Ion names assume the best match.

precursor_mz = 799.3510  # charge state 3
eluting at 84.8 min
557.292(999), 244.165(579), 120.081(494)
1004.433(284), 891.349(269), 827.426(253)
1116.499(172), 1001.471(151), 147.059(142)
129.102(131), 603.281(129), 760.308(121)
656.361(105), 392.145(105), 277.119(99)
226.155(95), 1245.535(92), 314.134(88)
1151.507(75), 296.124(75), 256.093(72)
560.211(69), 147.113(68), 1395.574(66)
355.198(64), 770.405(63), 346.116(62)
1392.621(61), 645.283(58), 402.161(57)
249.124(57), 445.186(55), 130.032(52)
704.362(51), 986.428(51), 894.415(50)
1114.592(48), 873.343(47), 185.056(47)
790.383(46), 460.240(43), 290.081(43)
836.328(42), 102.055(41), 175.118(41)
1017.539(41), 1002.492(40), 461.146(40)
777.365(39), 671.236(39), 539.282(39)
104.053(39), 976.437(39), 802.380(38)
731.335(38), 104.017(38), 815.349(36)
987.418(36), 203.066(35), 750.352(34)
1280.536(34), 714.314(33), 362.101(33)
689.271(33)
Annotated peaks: {"147.113": "y1 +K", "244.165": "y2 +P", "460.240": "y4 +SE", "557.292": "y5 +P", "656.361": "y6 +V", "770.405": "y7 +N", "827.426": "y8 +G", "1001.471": "y9 +C[Propionamide]", "1116.499": "y10 +D", "1245.535": "y11 +E", "1392.621": "y12 +F", "203.066": "b2 +DS", "402.161": "b4 +AQ", "645.283": "b6 +KD", "760.308": "b7 +D", "891.349": "b8 +M", "1004.433": "b9 +I", "1151.507": "b10 +F", "1280.536": "b11 +E", "1395.574": "b12 +D", "129.102": "y1-H2O", "226.155": "y2-H2O", "355.198": "y3-H2O", "539.282": "y5-H2O", "185.056": "b2-H2O", "256.093": "b3-H2O", "873.343": "b8-H2O", "986.428": "b9-H2O", "976.437": "a9", "249.124": "int(FE-CO)", "277.119": "int(FE)", "290.081": "int(DC[Propionamide])", "296.124": "int(PSE-H2O)", "314.134": "int(PSE)", "346.116": "int(C[Propionamide]GN)", "362.101": "int(DDM)", "392.145": "int(FED)", "445.186": "int(C[Propionamide]GNV)", "461.146": "int(DC[Propionamide]GN)", "102.055": "imm E", "104.053": "imm M", "120.081": "imm F"}
Best hit: DSAQKDDMIFEDC[Propionamide]GNVPSEPK
Confidence: high
Elemental formula: C99H154N26O39S2 | Calculated mass: 2395.0308 Da | Bonds covered: 16 of 20 | Protein: Sodium/potassium-transporting ATPase subunit beta-1 (Atp1b1, P14094) | Protein positions: 114-134 | Neutral mass: 2395.031 Da | Order not shown by the fragments: D1-S2, A3-Q4, K5-D6, S18-E19

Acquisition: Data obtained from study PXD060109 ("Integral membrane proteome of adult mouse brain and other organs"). Sample organism: Mus musculus. Sample conditions: genotype: wild type; material: intestine; extract: integral membrane fraction (carbonate-extracted); time: adult. Proteins were cut into peptides with trypsin.